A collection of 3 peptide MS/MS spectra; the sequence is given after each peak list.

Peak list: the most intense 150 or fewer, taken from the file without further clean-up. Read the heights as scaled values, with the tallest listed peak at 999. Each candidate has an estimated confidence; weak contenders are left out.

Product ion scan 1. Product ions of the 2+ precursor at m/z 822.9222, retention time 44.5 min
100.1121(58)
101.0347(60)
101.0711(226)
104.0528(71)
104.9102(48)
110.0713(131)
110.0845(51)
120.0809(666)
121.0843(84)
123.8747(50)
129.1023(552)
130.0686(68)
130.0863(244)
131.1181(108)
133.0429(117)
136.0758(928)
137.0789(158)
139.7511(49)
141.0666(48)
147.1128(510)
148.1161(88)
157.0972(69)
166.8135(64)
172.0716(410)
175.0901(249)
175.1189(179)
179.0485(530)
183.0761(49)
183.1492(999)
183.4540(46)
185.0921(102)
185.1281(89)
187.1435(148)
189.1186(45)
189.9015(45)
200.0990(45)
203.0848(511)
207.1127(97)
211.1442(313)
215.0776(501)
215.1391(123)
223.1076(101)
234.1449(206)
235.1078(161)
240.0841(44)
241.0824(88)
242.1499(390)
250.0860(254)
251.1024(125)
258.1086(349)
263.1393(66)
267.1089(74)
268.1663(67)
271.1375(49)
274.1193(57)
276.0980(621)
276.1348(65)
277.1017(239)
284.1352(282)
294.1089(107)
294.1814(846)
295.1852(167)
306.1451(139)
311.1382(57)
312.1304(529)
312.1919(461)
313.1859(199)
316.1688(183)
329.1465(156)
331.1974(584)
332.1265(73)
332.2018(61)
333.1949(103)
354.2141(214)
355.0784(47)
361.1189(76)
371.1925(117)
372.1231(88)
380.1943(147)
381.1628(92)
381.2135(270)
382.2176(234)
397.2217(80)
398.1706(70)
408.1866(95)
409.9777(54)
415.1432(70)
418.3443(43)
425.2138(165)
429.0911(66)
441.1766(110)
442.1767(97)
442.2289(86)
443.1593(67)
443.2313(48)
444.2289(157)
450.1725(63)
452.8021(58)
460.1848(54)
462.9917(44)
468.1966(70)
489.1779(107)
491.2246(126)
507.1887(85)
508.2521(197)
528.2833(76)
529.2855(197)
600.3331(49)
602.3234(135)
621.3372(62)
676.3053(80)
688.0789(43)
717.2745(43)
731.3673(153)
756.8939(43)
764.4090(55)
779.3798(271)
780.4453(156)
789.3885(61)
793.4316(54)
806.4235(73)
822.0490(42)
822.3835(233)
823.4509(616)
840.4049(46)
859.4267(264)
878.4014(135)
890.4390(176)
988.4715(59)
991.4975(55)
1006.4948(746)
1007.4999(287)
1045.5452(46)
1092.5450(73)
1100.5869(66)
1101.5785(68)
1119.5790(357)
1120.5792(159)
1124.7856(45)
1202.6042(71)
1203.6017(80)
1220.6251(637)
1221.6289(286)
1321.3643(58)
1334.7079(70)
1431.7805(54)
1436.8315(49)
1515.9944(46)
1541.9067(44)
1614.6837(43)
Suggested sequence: (+43.01)-GNPITIFQERDPSK (99%)
Chemical formula: C71H113N21O24; Calculated mass: 1643.8267 Da; Residues the ladder does not order: R10-D11
What each peak is: 101.0347 is b1, 101.0711 is imm Q, 120.0809 is imm F, 121.0843 is imm F 13C, 129.1023 is y1-H2O, 130.0863 is y1-NH3, 147.1128 is y1, 148.1161 is y1 13C, 215.0776 is b2, 234.1449 is y2, 284.1352 is a3, 294.1814 is PIT-H2O internal, 295.1852 is PIT-H2O internal 13C, 312.1304 is b3, 312.1919 is PIT internal, 313.1859 is y3-H2O, 331.1974 is y3, 332.2018 is y3 13C, 397.2217 is a4, 408.1866 is b4-NH3, 425.2138 is b4, 508.2521 is b5-H2O, 602.3234 is y5, 621.3372 is b6-H2O, 731.3673 is y6, 859.4267 is y7, 1006.4948 is y8, 1007.4999 is y8 13C, 1101.5785 is y9-H2O, 1119.5790 is y9, 1120.5792 is y9 13C, 1203.6017 is y10-NH3, 1220.6251 is y10, 1221.6289 is y10 13C

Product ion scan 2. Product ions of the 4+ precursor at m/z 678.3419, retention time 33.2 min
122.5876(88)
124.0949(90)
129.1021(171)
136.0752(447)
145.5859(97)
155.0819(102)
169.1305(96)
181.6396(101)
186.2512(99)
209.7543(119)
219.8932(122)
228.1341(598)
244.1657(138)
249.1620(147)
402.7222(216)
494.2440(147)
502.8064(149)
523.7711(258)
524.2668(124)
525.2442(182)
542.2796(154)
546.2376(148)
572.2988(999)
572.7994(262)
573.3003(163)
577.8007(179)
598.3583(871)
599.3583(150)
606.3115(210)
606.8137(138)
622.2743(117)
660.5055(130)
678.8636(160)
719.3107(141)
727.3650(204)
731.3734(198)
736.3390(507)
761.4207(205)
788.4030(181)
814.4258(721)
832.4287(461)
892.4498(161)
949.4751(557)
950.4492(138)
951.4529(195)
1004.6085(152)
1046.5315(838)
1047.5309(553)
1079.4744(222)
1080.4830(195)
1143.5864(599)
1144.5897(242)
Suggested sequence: KREPGYTPPGAGNQNPPGMYPVTGPK (99%)
Chemical formula: C120H184N34O36S; Calculated mass: 2709.3333 Da; Residues the ladder does not order: K1-Y6, P8-G10, N13-Q14, P21-G24, P25-K26
What each peak is: 122.5876 is y2²⁺, 129.1021 is y1-H2O, 136.0752 is imm Y, 155.0819 is PG internal, 244.1657 is y2, 523.7711 is y10²⁺, 525.2442 is PGAGNQ internal, 542.2796 is b10²⁺, 546.2376 is PPGMY internal, 572.2988 is y11²⁺, 572.7994 is y11²⁺ 13C, 573.3003 is y11²⁺ 13C2, 577.8007 is b11²⁺, 598.3583 is y6, 599.3583 is y6 13C, 606.3115 is b12²⁺, 606.8137 is b12²⁺ 13C, 727.3650 is b14²⁺, 731.3734 is b6, 761.4207 is y7, 814.4258 is b7-H2O, 832.4287 is b7, 892.4498 is y8, 949.4751 is y9, 1046.5315 is y10, 1047.5309 is y10 13C, 1143.5864 is y11, 1144.5897 is y11 13C

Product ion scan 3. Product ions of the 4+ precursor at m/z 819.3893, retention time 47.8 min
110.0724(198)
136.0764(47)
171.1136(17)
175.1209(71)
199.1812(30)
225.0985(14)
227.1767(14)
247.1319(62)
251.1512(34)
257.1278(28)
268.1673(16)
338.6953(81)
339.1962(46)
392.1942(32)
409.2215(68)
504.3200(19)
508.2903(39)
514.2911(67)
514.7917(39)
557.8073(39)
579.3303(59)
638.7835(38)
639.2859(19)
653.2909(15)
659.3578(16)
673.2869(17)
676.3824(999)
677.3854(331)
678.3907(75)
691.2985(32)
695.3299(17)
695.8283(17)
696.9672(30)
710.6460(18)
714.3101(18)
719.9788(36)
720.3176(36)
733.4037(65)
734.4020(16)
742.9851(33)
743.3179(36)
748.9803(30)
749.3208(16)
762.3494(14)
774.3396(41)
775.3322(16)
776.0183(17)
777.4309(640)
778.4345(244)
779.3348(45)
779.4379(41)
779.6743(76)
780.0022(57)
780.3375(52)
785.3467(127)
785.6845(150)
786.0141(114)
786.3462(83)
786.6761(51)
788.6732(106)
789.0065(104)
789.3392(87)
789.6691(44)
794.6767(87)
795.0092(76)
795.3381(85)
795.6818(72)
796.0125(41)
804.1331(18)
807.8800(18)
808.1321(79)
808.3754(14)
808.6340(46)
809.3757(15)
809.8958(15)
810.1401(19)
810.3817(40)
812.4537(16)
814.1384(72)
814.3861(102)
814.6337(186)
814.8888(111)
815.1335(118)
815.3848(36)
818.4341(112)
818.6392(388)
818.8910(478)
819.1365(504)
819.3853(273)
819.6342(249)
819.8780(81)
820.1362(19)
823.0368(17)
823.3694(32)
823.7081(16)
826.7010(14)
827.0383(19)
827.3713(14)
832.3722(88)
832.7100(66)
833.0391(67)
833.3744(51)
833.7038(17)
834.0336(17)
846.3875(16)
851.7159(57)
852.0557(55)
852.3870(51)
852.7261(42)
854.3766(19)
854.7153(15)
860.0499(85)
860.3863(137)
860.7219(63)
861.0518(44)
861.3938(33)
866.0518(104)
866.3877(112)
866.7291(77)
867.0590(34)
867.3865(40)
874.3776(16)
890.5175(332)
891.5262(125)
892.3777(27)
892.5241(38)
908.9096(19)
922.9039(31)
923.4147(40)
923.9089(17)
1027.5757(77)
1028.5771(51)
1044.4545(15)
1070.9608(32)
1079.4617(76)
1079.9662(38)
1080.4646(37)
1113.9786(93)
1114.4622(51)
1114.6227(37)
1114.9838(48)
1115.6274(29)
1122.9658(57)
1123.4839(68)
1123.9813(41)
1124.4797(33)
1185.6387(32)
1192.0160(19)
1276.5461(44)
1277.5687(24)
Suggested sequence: YPPSAEYPDLRKHNNC(+57.02)M(+15.99)ASHLTPAVYAR (90%)
Chemical formula: C143H216N42O43S2; Calculated mass: 3273.5448 Da; Residues the ladder does not order: Y1-M17, Y26-A27
What each peak is: 110.0724 is imm H, 136.0764 is imm Y, 171.1136 is AV internal, 175.1209 is y1, 225.0985 is SH internal, 251.1512 is HL internal, 268.1673 is PAV internal, 338.6953 is y6²⁺, 339.1962 is y6²⁺ 13C, 392.1942 is y3-NH3, 409.2215 is y3, 508.2903 is y4, 514.2911 is y9²⁺, 514.7917 is y9²⁺ 13C, 557.8073 is y10²⁺, 579.3303 is y5, 659.3578 is y6-NH3, 676.3824 is y6, 677.3854 is y6 13C, 678.3907 is y6 13C2, 777.4309 is y7, 778.4345 is y7 13C, 779.4379 is y7 13C2, 890.5175 is y8, 891.5262 is y8 13C, 892.5241 is y8 13C2, 1027.5757 is y9, 1028.5771 is y9 13C, 1185.6387 is y11

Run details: Source species: Homo sapiens. Note that fragmentation was by HCD.